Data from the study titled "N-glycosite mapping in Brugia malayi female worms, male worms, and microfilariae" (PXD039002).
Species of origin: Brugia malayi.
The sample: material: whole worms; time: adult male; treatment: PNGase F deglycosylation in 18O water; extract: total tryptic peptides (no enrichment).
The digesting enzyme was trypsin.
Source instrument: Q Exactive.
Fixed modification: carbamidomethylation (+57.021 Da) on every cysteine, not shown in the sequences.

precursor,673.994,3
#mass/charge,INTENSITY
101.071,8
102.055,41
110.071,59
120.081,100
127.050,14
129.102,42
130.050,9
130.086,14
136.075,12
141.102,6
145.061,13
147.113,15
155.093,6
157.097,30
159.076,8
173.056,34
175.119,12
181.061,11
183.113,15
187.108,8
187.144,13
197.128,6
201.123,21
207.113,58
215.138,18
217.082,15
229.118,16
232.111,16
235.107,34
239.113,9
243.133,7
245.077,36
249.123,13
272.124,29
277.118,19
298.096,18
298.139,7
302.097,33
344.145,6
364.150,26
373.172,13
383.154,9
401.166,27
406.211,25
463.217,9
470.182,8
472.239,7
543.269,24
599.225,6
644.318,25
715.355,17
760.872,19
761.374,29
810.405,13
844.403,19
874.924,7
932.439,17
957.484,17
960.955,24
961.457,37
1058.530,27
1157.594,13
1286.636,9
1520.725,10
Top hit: VGDEVSFEVTLEATHCVK
Conf.: 0.99
Runners-up: nothing close
Mods: only the fixed ones
Molecular formula: C87H138N22O31S
Matched intensity: 90%
Backbone bonds with an ion: 15 of 17
Organism: Brugia malayi
Residues the ladder does not order: S6-F7, C16-V17
What each peak is: y1 +K 147.113 | y3 +CV 406.211 | y4 +H 543.269 | y5 +T 644.318 | y6 +A 715.355 | y7 +E 844.403 | y8 +L 957.484 | y9 +T 1058.530 | y10 +V 1157.594 | y11 +E 1286.636 | y13 +SF 1520.725 | y13 2+ 760.872 | y14 2+ +V 810.405 | y15 2+ +E 874.924 | y16 2+ +D 932.439 | y17 2+ +G 960.955 | b2 +VG 157.097 | b3 +D 272.124 | b4 +E 401.166 | y1-NH3 130.086 | b4-H2O 383.154 | a2 129.102 | a4 373.172 | internal GD-CO 145.061 | internal GD 173.056 | internal VT-H2O 183.113 | internal VS 187.108 | internal TL-CO 187.144 | internal TL-H2O 197.128 | internal VT 201.123 | internal SF-CO 207.113 | internal TL 215.138 | internal DE-CO 217.082 | internal EV 229.118 | internal SF 235.107 | internal TH 239.113 | internal LE 243.133 | internal DE 245.077 | internal FE-CO 249.123 | internal FE 277.118 | internal HC 298.096 | internal GDE 302.097 | internal DEV 344.145 | internal SFE 364.150 | internal EVSF 463.217 | internal ATHC 470.182 | imm(E) 102.055 | imm(H) 110.071 | imm(F) 120.081 | y13 2+ isotope 761.374 | y17 2+ isotope 961.457